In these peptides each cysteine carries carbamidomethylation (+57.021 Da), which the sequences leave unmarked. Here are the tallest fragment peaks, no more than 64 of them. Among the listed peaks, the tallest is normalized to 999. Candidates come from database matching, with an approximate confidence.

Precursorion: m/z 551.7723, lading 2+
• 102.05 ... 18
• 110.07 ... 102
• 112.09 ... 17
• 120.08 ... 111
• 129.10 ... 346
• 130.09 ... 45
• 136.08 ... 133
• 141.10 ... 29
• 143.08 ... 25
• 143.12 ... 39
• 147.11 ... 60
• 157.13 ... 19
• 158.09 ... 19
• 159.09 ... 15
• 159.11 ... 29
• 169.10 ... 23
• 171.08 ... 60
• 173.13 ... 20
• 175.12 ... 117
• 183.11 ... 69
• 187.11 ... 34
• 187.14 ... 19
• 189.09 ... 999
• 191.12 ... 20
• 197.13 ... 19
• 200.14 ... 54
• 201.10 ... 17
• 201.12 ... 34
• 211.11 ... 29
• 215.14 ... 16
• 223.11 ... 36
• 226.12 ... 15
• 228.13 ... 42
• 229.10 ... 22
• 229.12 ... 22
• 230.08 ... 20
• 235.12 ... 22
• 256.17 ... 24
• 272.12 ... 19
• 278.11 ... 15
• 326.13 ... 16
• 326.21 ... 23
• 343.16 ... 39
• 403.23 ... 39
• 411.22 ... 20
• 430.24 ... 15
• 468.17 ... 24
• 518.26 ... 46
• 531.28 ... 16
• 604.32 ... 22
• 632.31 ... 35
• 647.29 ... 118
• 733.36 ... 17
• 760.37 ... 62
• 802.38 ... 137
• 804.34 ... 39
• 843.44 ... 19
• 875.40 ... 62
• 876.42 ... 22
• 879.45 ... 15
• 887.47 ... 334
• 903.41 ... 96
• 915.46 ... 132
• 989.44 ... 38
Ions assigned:
- y1 +R, 175.12
- y3 +VE, 403.23
- y4 +D, 518.26
- y5 +E, 647.29
- y6 +I, 760.37
- y7 +D, 875.40
- y8 +N, 989.44
- b2 +LN, 228.13
- b3 +D, 343.16
- y1-NH3, 158.09
- b2-NH3, 211.11
- b3-NH3, 326.13
- a2, 200.14
- immonium E, 102.05
- immonium R-NH3, 112.09
Sequence: LNDIEDVER
How sure: 99%
Calculated monoisotopic mass: 1101.5302 Da
Matched intensity: 17%
Protein match: Inorganic pyrophosphatase (DASC09_063420, A0AAV5QVN7)
Protein positions: 169-177
Precursor neutral mass: 1101.530 Da
Order taken from the database: V7-E8

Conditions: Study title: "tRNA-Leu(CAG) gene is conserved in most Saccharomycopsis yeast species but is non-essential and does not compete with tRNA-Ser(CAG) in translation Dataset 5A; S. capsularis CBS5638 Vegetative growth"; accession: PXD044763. This sample is of Saccharomycopsis capsularis origin. Conditions of this sample: strain: CBS5638; material: cells; time: 3 days (vegetative growth); medium: YPD agar. Peptides were generated by digestion with trypsin. Analysis was carried out on Q Exactive. The peak lists were processed by MaxQuant, which moves fragments of known charge to their 1+ m/z.